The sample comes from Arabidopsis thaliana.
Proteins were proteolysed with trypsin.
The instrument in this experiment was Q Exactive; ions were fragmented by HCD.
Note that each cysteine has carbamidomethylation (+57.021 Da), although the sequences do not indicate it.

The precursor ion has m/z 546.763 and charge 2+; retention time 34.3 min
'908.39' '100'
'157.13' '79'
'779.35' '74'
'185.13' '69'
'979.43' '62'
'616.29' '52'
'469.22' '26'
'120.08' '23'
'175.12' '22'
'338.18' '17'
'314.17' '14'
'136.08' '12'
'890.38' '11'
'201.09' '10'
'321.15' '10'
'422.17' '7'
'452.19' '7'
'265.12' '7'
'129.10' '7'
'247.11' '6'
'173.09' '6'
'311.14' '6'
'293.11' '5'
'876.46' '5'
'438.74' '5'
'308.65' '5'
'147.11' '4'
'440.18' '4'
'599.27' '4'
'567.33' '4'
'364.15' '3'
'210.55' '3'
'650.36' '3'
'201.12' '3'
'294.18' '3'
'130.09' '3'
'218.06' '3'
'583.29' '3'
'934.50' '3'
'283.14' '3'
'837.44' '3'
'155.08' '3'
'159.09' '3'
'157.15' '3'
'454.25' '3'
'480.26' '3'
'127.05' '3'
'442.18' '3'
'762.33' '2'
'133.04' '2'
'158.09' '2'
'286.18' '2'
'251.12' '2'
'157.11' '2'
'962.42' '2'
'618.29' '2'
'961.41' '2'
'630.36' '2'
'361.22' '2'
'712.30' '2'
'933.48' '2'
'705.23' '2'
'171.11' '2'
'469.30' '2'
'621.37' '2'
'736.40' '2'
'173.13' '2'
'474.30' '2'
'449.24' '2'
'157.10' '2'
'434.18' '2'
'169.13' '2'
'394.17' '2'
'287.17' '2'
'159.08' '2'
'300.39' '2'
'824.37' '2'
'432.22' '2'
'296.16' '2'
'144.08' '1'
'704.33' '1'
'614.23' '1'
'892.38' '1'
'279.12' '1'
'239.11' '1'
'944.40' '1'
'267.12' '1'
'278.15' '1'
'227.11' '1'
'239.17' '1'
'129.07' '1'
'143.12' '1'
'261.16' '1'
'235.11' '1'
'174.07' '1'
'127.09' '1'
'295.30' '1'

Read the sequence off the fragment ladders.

The precursor appears at m/z 546.763 with charge 2+; its neutral mass is 1091.511 Da.

y series, C-terminal residue first, counted from water plus a proton (19.018):
y1 175.12: +156.10 = R
y2 338.18: +163.06 = Y
y3 469.22: +131.04 = M
y4 616.29: +147.07 = F
y5 779.35: +163.06 = Y
y6 908.39: +129.04 = E
y7 979.43: +71.04 = A
Last y -> MH+ (whole peptide): 113.09 = L/I

b series, reading in from the N-terminus, initial value a proton (1.007):
b2 185.13: +184.12 = a mass that would fit A + L/I
b3 314.17: +129.04 = E

The peptide LAEYFMYR is the match, with a theoretical mass of 1091.511 Da. The masses do not tell L from I, so that choice is not read from the ladders.

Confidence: high
Labelled peaks: 175.12 [y1], 338.18 [y2], 469.22 [y3], 616.29 [y4], 308.65 [y4²⁺], 779.35 [y5], 908.39 [y6], 979.43 [y7], 185.13 [b2], 314.17 [b3], 157.11 [y1-H2O], 158.09 [y1-NH3], 321.15 [y2-NH3], 452.19 [y3-NH3], 599.27 [y4-NH3], 762.33 [y5-NH3], 890.38 [y6-H2O], 961.41 [y7-H2O], 296.16 [b3-H2O], 157.13 [a2], 286.18 [a3], 173.09 [int. AE-CO], 201.09 [int. AE], 251.12 [int. FM-CO], 265.12 [int. EY-CO], 279.12 [int. FM], 283.14 [int. YF-CO], 293.11 [int. EY], 311.14 [int. YF], 364.15 [int. AEY], 422.17 [int. EYF-H2O], 440.18 [int. EYF], 442.18 [int. YFM], 120.08 [imm. F], 136.08 [imm. Y], 962.42 [y7-H2O+i]